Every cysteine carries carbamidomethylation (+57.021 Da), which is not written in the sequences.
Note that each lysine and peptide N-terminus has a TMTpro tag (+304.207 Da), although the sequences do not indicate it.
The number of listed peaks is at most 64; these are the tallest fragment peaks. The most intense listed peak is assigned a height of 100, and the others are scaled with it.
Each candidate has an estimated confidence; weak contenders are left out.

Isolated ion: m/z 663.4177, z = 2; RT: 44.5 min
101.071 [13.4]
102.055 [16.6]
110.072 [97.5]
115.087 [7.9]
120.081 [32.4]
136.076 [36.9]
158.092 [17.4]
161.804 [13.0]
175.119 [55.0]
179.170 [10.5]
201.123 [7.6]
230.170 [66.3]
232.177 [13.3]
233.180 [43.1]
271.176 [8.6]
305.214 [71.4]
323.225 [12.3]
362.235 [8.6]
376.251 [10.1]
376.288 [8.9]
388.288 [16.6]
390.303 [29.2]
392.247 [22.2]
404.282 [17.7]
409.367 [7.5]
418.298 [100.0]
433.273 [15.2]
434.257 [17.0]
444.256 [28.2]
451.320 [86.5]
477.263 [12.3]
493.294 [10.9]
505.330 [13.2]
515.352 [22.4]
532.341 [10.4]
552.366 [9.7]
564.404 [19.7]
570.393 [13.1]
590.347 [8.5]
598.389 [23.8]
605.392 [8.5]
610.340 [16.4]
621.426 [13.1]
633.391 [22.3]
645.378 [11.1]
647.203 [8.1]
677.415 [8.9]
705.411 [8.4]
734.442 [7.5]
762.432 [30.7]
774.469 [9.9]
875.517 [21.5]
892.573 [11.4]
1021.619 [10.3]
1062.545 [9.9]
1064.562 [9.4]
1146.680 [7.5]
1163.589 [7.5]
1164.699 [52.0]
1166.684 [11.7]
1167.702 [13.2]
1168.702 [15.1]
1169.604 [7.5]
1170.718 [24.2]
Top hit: ETGLGLK [0.70] / SAIEGIK [0.05]
Neutral mass: 1324.821 Da
Matched peaks for the leading candidate:
101.071 [13.4] = unknown
102.055 [16.6] = imm E
110.072 [97.5] = unknown
115.087 [7.9] = unknown
120.081 [32.4] = unknown
136.076 [36.9] = unknown
158.092 [17.4] = unknown
161.804 [13.0] = unknown
175.119 [55.0] = unknown
179.170 [10.5] = unknown
201.123 [7.6] = unknown
230.170 [66.3] = unknown
232.177 [13.3] = unknown
233.180 [43.1] = unknown
271.176 [8.6] = unknown
305.214 [71.4] = whole tag
323.225 [12.3] = unknown
362.235 [8.6] = unknown
376.251 [10.1] = unknown
376.288 [8.9] = unknown
388.288 [16.6] = unknown
390.303 [29.2] = unknown
392.247 [22.2] = unknown
404.282 [17.7] = unknown
409.367 [7.5] = unknown
418.298 [100.0] = unknown
433.273 [15.2] = unknown
434.257 [17.0] = b1
444.256 [28.2] = unknown
451.320 [86.5] = y1
477.263 [12.3] = unknown
493.294 [10.9] = unknown
505.330 [13.2] = unknown
515.352 [22.4] = unknown
532.341 [10.4] = unknown
552.366 [9.7] = unknown
564.404 [19.7] = y2
570.393 [13.1] = unknown
590.347 [8.5] = unknown
598.389 [23.8] = unknown
605.392 [8.5] = unknown
610.340 [16.4] = unknown
621.426 [13.1] = y3
633.391 [22.3] = unknown
645.378 [11.1] = unknown
647.203 [8.1] = unknown
677.415 [8.9] = a4
705.411 [8.4] = b4
734.442 [7.5] = a5
762.432 [30.7] = b5
774.469 [9.9] = unknown
875.517 [21.5] = b6
892.573 [11.4] = y6
1021.619 [10.3] = unknown
1062.545 [9.9] = unknown
1064.562 [9.4] = unknown
1146.680 [7.5] = unknown
1163.589 [7.5] = unknown
1164.699 [52.0] = unknown
1166.684 [11.7] = unknown
1167.702 [13.2] = unknown
1168.702 [15.1] = unknown
1169.604 [7.5] = unknown
1170.718 [24.2] = unknown

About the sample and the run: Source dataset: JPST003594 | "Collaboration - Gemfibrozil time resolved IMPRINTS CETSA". Sample organism: Homo sapiens. Experimental condition: strain: PC3; fraction: 12. The proteins underwent trypsin digestion. MS instrument: Q Exactive | fragmentation: HCD.